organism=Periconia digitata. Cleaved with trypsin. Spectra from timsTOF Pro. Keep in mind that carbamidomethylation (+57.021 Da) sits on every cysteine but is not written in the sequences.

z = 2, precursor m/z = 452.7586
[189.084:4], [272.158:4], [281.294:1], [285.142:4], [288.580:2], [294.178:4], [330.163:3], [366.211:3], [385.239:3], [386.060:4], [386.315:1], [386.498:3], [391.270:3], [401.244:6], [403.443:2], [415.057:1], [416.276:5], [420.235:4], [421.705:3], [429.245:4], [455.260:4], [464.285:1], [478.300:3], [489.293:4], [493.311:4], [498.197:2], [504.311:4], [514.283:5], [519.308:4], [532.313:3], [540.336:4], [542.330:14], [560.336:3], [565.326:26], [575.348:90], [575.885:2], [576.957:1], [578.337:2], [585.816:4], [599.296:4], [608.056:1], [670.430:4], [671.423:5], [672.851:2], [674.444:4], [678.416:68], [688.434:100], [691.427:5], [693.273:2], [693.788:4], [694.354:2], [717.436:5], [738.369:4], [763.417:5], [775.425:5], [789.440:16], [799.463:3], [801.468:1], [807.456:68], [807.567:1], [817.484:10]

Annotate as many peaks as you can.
{"y2": 294.178, "y4": 478.300, "y5": 575.348, "y6": 688.434, "y7": 817.484, "b3": 330.163, "y7-H2O": 799.463, "a2": 189.084, "PAIF internal": 429.245}

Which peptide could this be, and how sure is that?
SELPAIFK, 0.99